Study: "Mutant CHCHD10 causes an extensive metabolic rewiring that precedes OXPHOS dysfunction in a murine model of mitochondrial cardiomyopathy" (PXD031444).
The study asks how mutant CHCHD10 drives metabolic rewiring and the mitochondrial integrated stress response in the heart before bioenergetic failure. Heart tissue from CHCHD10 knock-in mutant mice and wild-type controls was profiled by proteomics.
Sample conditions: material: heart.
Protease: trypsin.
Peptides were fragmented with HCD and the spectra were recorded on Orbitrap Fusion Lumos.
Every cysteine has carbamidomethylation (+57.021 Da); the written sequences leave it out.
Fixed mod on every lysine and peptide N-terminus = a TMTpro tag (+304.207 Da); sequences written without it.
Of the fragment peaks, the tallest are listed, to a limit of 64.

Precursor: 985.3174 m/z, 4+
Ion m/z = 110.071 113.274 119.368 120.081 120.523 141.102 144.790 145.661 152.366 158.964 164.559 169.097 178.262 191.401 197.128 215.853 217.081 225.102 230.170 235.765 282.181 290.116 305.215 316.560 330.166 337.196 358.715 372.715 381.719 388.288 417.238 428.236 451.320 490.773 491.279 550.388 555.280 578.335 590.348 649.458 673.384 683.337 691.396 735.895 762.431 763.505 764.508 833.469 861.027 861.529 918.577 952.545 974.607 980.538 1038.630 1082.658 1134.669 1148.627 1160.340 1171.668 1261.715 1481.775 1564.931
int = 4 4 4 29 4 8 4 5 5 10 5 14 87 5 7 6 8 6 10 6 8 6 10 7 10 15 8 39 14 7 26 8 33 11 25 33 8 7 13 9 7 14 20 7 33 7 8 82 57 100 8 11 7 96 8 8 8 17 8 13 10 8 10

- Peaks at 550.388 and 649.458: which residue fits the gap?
  The gap comes to 99.070. The residue that fits is valine (V), residue mass 99.068.

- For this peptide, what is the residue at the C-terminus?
  Lysine, K.

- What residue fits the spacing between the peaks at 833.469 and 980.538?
  Subtraction gives 147.069, which matches the residue mass of phenylalanine (F) (147.068).

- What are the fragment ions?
  immonium F = 120.081 | int(PA-28) = 141.102 | int(PA) = 169.097 | int(TD) = 217.081 | int(PAL) = 282.181 | cleaved tag = 305.215 | int(ISE) = 330.166 | y1 = 451.320 | b2 = 491.279 | y2 = 550.388 | int(PALGTD) = 555.280 | b3 = 590.348 | y3 = 649.458 | b4-18 = 673.384 | b4 = 691.396 | b5 = 762.431 | y4 = 763.505 | b6 = 833.469 | y10(2+) = 861.027 | y10(2+)+i = 861.529 | a7 = 952.545 | b7 = 980.538 | y13(2+) = 1038.630 | y7 = 1134.669 | b9 = 1148.627 | b10 = 1261.715

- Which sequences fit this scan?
    ADVTAAFPALGTDQISELIPGKEELNVVK [secure]

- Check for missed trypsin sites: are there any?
  Yes, 1; the enzyme did not cut after K22.

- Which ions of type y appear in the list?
  y1, y2, y3, y4, y7, y10 and y13.

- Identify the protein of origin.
  Eukaryotic translation initiation factor 2D (Eif2d, Q61211), residues 24 to 52.